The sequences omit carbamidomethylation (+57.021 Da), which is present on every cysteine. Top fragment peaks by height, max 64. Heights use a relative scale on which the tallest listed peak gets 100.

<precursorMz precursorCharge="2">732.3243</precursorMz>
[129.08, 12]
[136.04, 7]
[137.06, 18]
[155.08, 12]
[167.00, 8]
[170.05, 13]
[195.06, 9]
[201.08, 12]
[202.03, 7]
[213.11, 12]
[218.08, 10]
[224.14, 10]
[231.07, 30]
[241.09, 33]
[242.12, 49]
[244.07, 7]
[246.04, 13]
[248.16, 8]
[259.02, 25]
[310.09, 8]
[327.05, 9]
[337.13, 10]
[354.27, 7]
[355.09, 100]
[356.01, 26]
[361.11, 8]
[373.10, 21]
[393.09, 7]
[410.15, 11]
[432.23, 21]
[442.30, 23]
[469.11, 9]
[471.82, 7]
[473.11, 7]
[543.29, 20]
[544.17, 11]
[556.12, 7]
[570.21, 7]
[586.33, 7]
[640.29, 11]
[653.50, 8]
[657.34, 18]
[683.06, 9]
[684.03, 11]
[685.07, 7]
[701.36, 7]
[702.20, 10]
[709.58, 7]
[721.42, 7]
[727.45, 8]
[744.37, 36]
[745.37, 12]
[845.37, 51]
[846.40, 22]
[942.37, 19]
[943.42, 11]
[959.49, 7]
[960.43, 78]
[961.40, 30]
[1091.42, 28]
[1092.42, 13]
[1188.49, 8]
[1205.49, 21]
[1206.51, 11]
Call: EENMDTSNTSISK(+8.01)
P(correct): 0.99
PTMs: a heavy SILAC label on K13
Calculated monoisotopic mass: 1462.6337 Da
Explained intensity: 67%
Bonds covered: 10 of 12
From protein: La-related protein 7 (LARP7, Q4G0J3)
Protein's organism: Homo sapiens
Observed mass: 1462.634 Da
Stretches of unproven order: S10-I11
Identified fragments: b3-18 or y3 (355.09) | y9 (960.43) | y8 (845.37) | y2 (242.12) | y7 (744.37) | b2-18 (241.09) | a2 (231.07) | y9 iso1 (961.40) | y10 (1091.42) | b2 (259.02) | y4 (442.30) | y8 iso1 (846.40) | b3 (373.10) | y11 (1205.49) | y5 (543.29) | y6 (657.34) | y1-18 (137.06) | y10 iso1 (1092.42) | y7 iso1 (745.37) | y1 (155.08) | y11 iso1 (1206.51) | y6-17 (640.29) | y3-18 (337.13) | b6-18 (702.20) | y2-18 (224.14) | y7-17 (727.45) | y11-17 (1188.49) | y9-18^2 (471.82)

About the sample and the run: The sample under study is from Homo sapiens. Acquired on Orbitrap Fusion. MS2 resolution: low (0.5 m/z tolerance).